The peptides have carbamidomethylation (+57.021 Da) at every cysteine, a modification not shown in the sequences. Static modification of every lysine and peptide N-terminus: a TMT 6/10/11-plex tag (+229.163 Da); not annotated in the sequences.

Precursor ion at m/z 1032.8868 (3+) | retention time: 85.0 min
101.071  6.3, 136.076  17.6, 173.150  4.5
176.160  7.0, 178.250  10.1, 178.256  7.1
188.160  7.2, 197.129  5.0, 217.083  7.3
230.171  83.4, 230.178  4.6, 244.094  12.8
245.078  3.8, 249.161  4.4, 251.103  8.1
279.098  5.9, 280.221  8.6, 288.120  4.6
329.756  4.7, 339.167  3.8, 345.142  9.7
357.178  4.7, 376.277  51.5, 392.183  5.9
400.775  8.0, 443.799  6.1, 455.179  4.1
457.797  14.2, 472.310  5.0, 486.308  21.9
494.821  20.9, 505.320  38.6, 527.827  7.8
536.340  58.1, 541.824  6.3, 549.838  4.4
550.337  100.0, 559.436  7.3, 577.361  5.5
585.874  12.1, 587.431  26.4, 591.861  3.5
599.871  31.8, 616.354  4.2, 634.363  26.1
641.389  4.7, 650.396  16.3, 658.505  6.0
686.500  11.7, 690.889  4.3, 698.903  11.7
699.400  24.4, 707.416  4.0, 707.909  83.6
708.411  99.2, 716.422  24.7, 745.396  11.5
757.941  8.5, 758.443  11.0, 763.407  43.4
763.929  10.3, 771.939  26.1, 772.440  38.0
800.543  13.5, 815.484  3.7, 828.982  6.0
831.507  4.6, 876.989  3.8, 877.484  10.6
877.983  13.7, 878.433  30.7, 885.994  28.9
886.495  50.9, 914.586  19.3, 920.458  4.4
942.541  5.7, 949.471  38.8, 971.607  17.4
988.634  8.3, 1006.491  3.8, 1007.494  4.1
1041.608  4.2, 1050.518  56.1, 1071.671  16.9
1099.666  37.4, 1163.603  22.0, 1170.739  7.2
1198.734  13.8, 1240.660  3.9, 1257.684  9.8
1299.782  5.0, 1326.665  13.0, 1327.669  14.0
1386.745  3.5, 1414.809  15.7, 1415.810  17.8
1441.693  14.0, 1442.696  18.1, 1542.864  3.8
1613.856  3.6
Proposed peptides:
  KVNNGQVTDQIDYLTADEEEK - confident
Modifications: only the fixed ones | Calculated monoisotopic mass: 3095.6231 Da | Mass error: +5.0 ppm | Explained intensity: 81% | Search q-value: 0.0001 | Protein match: DNA-directed RNA polymerase subunit beta (rpoB, B8G1V8) | Precursor neutral mass: 3095.639 Da | Order not fixed by the main ion series: none
Peaks accounted for: y1 376.277, y2 505.320, y3 634.363, y4 763.407, y5 878.433, y6 949.471, y7 1050.518, y8 1163.603, y9 1326.665, y10 1441.693, b1 587.431, b2 686.500, b3 800.543, b3^2 400.775, b4 914.586, b4^2 457.797, b5 971.607, b5^2 486.308, b6 1099.666, b6^2 550.337, b7 1198.734, b7^2 599.871, b8 1299.782, b8^2 650.396, b9 1414.809, b9^2 707.909, b10 1542.864, b10^2 771.939, b12^2 885.994, y3-18 616.354, y4-18 745.396, b6-17^2 541.824, b8-18^2 641.389, b9-18^2 698.903, b9-17^2 699.400, b12-18^2 876.989, b12-17^2 877.484, a1 559.436, a2 658.505, a6 1071.671, a7 1170.739, internal-TD 217.083, internal-DQ 244.094, internal-DE 245.078, internal-DY-28 251.103, internal-DY 279.098, internal-TAD 288.120, internal-TDQ 345.142, internal-DQI 357.178, internal-IDY 392.183, immonium Q 101.071, immonium Y 136.076, whole tag 230.171, b9^2 iso1 708.411, b10^2 iso1 772.440, b12-17^2 iso1 877.983, b12^2 iso1 886.495, y9 iso1 1327.669, b9 iso1 1415.810, y10 iso1 1442.696

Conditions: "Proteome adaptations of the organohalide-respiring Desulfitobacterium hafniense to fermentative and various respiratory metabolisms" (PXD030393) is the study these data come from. The biological material was derived from Desulfitobacterium hafniense DCB-2. Recorded for this sample: strain: DCB-2; material: cells; extract: OFF-Gel peptide fraction; fraction: 01. Proteins were subjected to digestion with trypsin. Acquisition: HCD on Orbitrap Fusion Lumos.